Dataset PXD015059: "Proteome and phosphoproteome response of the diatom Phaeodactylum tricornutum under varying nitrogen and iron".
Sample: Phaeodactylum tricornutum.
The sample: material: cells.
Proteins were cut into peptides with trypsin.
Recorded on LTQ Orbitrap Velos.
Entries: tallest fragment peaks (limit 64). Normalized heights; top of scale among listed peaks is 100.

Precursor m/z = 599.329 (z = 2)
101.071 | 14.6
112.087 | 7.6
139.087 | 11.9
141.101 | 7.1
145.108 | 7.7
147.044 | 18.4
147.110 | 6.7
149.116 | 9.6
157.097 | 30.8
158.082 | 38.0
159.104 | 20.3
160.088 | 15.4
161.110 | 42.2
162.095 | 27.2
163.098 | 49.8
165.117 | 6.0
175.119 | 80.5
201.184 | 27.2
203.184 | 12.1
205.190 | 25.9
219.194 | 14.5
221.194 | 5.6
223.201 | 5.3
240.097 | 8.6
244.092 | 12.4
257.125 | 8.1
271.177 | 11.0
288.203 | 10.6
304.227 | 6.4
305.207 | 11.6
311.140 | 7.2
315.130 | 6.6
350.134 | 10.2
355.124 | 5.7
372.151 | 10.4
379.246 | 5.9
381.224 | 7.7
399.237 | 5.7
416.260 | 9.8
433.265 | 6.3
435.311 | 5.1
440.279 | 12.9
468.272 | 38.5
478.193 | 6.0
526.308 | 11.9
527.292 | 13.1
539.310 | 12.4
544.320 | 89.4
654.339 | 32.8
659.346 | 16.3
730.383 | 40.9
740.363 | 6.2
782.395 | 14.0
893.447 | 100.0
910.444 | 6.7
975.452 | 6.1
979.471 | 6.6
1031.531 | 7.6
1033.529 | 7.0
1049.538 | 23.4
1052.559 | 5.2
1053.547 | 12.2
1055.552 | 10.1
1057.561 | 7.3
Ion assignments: 175.119: y1 +R, 288.203: y2 +L, 416.260: y3 +Q, 544.320: y4 +Q, 659.346: y5 +D, 730.383: y6 +A, 468.272: b1 +[iTRAQ8plex]-Y, 539.310: b2 +A, 654.339: b3 +D, 782.395: b4 +Q, 910.444: b5 +Q, 271.177: y2-NH3, 399.237: y3-NH3, 526.308: y4-H2O, 527.292: y4-NH3, 440.279: a1, 244.092: internal-DQ, 257.125: internal-QQ, 315.130: internal-ADQ, 372.151: internal-DQQ, 101.071: Q immonium, 112.087: R-NH3 immonium
Putative IDs:
1. [iTRAQ8plex]-YADQQLR | confident
Modifications: an iTRAQ 8-plex tag on the N-terminus
Calculated monoisotopic mass: 1196.6456 Da
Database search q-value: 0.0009
Residues the ladder does not order: none